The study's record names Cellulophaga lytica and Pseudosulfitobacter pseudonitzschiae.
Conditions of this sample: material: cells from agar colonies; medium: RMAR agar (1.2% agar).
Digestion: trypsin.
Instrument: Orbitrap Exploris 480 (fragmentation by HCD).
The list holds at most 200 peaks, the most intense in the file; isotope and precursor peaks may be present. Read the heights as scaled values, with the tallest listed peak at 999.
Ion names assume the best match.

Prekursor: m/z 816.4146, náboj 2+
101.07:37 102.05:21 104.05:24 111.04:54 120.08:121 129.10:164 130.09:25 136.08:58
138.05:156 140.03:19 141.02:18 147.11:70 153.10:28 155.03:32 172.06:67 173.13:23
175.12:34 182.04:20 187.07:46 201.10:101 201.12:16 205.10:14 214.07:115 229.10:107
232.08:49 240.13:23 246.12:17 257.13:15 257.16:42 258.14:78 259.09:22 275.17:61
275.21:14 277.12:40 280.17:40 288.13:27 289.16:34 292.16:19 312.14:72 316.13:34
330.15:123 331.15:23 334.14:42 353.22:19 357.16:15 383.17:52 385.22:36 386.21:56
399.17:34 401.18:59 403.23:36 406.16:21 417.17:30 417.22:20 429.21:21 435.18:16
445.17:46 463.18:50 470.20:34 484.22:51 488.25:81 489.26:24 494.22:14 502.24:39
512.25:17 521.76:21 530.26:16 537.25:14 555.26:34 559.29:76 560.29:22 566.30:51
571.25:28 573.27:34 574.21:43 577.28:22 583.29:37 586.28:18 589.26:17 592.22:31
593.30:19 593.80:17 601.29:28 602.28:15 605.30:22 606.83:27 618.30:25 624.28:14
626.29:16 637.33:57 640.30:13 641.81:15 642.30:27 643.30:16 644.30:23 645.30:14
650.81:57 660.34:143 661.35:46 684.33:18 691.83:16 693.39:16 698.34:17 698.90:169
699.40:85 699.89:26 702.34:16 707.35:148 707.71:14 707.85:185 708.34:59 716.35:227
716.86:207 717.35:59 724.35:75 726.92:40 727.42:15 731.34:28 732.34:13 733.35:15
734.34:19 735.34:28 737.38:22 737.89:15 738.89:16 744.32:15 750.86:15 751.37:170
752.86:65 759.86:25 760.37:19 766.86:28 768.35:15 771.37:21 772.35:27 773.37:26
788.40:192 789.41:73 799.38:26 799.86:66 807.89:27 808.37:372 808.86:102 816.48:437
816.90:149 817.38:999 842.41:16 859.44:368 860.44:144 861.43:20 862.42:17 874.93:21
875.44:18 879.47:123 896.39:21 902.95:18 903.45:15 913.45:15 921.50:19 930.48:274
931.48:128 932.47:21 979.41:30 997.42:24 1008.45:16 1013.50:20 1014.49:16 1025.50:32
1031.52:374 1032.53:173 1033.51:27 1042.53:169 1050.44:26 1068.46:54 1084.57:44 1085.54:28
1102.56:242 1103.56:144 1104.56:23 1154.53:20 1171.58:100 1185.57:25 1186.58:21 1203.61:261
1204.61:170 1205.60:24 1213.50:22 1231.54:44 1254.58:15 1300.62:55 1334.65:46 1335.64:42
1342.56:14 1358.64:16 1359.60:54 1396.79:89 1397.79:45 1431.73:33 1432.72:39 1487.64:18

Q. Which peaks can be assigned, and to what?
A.
175.12  y1 +R
289.16  y2 +N
417.22  y3 +Q
559.29  y5 +AA
660.34  y6 +T
788.40  y7 +Q
859.44  y8 +A
930.48  y9 +A
1031.52  y10 +T
1102.56  y11 +A
1203.61  y12 +T
1334.65  y13 +M
716.35  y14^2 +P
201.12  b2 +IS
429.21  b4 +PM
842.41  y8-17
913.45  y9-17
1085.54  y11-17
593.30  y12-18^2
707.35  y14-18^2
750.86  y15-18^2
280.17  b3-18
512.25  b5-18
583.29  b6-18
173.13  a2
312.14  int PMT-18
330.15  int PMT
401.18  int PMTA
502.24  int PMTAT
573.27  int PMTATA
101.07  imm(Q)
104.05  imm(M)
593.80  y12-18^2 isotope
661.35  y6 isotope
707.85  y14-18^2 isotope
708.34  y14-18^2 2nd isotope
716.86  y14^2 isotope
717.35  y14^2 2nd isotope
789.41  y7 isotope
860.44  y8 isotope
931.48  y9 isotope
1032.53  y10 isotope
1103.56  y11 isotope
1104.56  y11 2nd isotope
1204.61  y12 isotope

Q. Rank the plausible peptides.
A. ISPMTATAAQTAAQNR - confident, 99%

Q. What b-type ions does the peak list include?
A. b2 and b4.

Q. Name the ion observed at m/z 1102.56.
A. Assignment for m/z 1102.56: y11, i.e. the last 11 residues (ATAAQTAAQNR), charge 1+.